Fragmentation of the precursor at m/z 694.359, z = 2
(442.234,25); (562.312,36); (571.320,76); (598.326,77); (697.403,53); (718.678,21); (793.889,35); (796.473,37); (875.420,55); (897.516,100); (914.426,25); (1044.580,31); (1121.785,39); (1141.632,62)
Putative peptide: DMPFTVVGVHSAK, probability 99%
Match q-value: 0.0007 | Order not fixed by the main ion series: D1-M2, G8-V9, H10-K13
Peak identities:
442.234  y4+
562.312  y11-H2O++
571.320  y11++
598.326  y6+
697.403  y7+
796.473  y8+
897.516  y9+
1044.580  y10+
1141.632  y11+

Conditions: Sample species: Arabidopsis thaliana. Proteolytic enzyme: trypsin. Measured on Q Exactive.